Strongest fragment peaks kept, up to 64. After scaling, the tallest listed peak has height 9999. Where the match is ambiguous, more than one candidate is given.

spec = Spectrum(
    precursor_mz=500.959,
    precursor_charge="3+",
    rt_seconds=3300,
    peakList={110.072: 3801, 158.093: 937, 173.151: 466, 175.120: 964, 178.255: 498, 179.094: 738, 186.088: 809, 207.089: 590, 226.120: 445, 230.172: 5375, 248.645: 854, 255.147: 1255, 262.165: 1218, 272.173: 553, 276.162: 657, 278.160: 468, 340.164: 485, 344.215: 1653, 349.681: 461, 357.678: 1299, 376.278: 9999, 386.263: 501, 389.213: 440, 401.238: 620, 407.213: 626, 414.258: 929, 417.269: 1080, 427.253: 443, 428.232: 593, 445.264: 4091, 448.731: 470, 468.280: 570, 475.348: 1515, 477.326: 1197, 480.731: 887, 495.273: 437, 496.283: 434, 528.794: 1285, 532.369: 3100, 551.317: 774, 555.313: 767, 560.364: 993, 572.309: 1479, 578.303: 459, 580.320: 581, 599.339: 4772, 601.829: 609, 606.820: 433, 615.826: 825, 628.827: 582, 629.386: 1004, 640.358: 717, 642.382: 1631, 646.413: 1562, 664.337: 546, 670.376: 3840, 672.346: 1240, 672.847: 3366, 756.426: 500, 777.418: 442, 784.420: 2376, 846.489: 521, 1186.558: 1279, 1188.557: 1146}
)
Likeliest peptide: (tmt)-NTPGANANGVK(tmt) (confidence 0.99)
Calculated mass: 1499.8462 Da
Matched intensity: 54%
Bonds covered: 9 of 10
Observed mass: 1499.855 Da
Termini: one end was not made by the enzyme
Stretches of unproven order: P3-G4
Fragment assignments:
158.093	int. AN-CO
186.088	int. AN
226.120	int. PGA
230.172	tag ion
340.164	int. PGAN
344.215	b(1)
376.278	y(1)
417.269	a(2)
427.253	b(2)-H2O
445.264	b(2)
475.348	y(2)
532.369	y(3)
599.339	b(4)
629.386	y(4)-NH3
642.382	a(5)
646.413	y(4)
670.376	b(5)
756.426	a(6)
784.420	b(6)

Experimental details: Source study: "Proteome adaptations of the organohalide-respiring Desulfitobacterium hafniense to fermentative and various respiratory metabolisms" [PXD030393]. Origin (species): Desulfitobacterium hafniense DCB-2. Experimental condition: strain: DCB-2; material: cells; extract: OFF-Gel peptide fraction; fraction: 12. Cleavage enzyme: trypsin. Measured on Orbitrap Fusion Lumos (HCD).